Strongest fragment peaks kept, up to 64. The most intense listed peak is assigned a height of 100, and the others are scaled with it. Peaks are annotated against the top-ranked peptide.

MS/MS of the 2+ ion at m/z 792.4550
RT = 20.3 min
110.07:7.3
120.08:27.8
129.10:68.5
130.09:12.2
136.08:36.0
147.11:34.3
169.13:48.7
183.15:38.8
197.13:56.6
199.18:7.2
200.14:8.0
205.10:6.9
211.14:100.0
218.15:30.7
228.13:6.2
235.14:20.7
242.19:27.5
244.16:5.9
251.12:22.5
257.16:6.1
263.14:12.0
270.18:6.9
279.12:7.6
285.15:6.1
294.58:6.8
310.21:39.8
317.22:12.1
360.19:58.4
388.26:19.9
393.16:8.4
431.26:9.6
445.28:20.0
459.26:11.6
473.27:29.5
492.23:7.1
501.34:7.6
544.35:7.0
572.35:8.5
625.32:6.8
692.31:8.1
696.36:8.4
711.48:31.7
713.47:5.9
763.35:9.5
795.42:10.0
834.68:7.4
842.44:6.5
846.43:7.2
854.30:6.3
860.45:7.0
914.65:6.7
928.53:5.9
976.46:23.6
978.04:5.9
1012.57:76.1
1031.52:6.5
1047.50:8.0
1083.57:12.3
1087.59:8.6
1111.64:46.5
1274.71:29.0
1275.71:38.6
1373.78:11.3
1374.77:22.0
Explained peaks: 147.11 y1+; 218.15 y2+; 317.22 y3+; 388.26 y4+; 501.34 y5+; 711.48 y7+; 1012.57 y10+; 1111.64 y11+; 1274.71 y12+; 1373.78 y13+; 211.14 b2+; 310.21 b3+; 473.27 b4+; 572.35 b5+; 1083.57 b10+; 129.10 y1-H2O+; 130.09 y1-NH3+; 200.14 y2-H2O+; 183.15 a2+; 445.28 a4+; 544.35 a5+; 169.13 internal PV-CO; 197.13 internal PV; 235.14 internal VY-CO; 263.14 internal VY; 360.19 internal PVY; 459.26 internal PVYV; 136.08 Imm-Y; 1275.71 y12+ isotope
Proposed peptide: LPVYVGDEPLLAVAK (firm)
PTMs: none
Formula: C75H122N16O21
Theoretical neutral mass: 1582.8970 Da
Error: -1.0 ppm
Matched intensity: 73%
Backbone bonds with an ion: 10 of 14
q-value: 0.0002
Protein match: Cell shape-determining protein MreB (mreB, A0A2A6WC03)

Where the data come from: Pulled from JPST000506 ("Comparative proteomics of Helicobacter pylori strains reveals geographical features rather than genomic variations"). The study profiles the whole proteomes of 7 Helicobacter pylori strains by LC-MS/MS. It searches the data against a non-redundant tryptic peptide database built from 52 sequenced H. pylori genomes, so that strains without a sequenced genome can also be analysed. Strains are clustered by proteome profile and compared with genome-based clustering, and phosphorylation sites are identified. Sample details: organism: Helicobacter pylori. Peptides were generated by digestion with trypsin.